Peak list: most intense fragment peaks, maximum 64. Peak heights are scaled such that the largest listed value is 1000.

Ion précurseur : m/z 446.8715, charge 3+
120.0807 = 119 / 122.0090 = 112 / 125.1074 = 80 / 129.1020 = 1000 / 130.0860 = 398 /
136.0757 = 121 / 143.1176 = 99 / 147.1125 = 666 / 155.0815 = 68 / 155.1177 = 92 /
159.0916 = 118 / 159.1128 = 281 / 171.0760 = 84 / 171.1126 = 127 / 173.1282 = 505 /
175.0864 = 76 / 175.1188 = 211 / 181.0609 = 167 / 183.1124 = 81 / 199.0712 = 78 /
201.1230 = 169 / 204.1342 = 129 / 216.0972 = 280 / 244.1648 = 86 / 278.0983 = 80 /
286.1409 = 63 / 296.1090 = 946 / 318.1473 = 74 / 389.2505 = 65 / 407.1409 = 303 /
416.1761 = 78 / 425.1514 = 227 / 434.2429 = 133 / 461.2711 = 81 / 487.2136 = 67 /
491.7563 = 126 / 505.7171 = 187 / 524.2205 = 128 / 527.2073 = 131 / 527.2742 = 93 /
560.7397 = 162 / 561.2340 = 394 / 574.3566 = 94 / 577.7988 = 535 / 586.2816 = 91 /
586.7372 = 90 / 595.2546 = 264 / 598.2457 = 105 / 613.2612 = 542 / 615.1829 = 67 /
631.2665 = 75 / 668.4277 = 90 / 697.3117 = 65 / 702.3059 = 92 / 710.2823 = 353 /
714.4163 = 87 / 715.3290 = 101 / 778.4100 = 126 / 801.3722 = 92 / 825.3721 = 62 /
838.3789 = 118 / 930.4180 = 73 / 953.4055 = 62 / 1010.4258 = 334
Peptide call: LSQGDKDAVEC[Methylthio]K
Confidence: 99%
Monoisotopic mass: 1337.5955 Da
Matched intensity: 63%
Bonds covered: 11 of 11
Observed mass: 1337.593 Da
Order not fixed by the main ion series: none
Peak annotations: 129.1020 y1-H2O, 130.0860 y1-NH3, 143.1176 int AV-CO, 147.1125 y1, 171.1126 int AV, 173.1282 a2, 183.1124 b2-H2O, 201.1230 b2, 216.0972 int SQ, 278.0983 y2-H2O, 286.1409 int DAV, 296.1090 y2, 407.1409 y3-H2O, 416.1761 int GDKD, 425.1514 y3, 505.7171 y9^2, 524.2205 y4, 560.7397 y10-H2O^2, 561.2340 y10-NH3^2, 595.2546 y5, 613.2612 y11^2, 710.2823 y6, 838.3789 y7, 953.4055 y8, 1010.4258 y9

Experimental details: The sample was prepared from Marchantia polymorpha. The enzyme used for digestion was trypsin. These are HCD spectra acquired on Orbitrap Exploris 480.